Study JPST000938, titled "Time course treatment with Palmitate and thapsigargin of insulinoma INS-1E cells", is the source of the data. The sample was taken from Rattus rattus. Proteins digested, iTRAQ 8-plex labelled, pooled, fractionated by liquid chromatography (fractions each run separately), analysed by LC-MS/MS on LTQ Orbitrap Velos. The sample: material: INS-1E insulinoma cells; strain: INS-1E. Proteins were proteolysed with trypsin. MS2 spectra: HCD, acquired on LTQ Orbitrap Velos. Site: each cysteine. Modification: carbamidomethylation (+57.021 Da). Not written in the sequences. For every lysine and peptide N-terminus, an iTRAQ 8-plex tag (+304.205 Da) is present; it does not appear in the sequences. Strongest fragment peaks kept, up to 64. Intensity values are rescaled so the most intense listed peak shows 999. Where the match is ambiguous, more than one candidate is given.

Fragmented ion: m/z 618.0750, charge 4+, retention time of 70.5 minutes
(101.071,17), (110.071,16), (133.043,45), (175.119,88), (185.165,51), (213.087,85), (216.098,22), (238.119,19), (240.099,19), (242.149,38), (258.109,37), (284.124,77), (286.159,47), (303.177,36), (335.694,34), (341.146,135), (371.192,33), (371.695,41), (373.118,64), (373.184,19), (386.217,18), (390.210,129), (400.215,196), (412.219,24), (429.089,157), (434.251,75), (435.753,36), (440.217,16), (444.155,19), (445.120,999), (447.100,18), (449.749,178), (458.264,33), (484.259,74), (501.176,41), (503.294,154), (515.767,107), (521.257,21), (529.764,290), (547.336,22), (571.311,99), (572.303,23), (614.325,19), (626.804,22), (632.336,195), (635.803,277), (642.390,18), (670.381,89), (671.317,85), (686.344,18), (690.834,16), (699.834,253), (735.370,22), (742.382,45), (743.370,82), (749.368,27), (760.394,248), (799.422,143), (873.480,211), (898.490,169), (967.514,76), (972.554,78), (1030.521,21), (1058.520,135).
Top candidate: EHVEVCPDAGVVIQELSQR
Probability: 99%
Modifications: only the fixed ones | Chemical formula: C98[13C]7H173N30[15N]O35S | Calculated mass: 2468.2636 Da | Backbone bonds with an ion: 17 of 18 | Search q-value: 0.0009 | Source protein: Protein arginine methyltransferase NDUFAF7, mitochondrial (Ndufaf7, Q5XI79) | Location: 265-283 | Neutral mass: 2468.271 Da | Order not fixed by the main ion series: P7-D8
What each peak is:
101.07  immonium Q
110.07  immonium H
133.04  immonium C(cam)
175.12  y1
213.09  internal PD
216.10  internal SQ
240.10  internal QE-H2O
242.15  internal IQ
258.11  internal QE
284.12  internal PDA
286.16  b2++
303.18  y2
335.69  b3++
341.15  internal PDAG
371.19  internal IQE
371.70  y6-H2O++
373.12  internal CPD
373.18  y3-NH3
390.21  y3
400.22  b4++
434.25  b1
440.22  internal PDAGV
444.16  internal CPDA
449.75  b5++
503.29  y4
529.76  b6++
571.31  b2
614.33  y5-H2O
626.80  b8-H2O++
632.34  y5
635.80  b8++
642.39  a3
670.38  b3
671.32  b9++
690.83  b10-H2O++
699.83  b10++
742.38  y6-H2O
743.37  y6-NH3
749.37  b11++
760.39  y6
799.42  b4
873.48  y7
898.49  b5
972.55  y8
1030.52  a6
1058.52  b6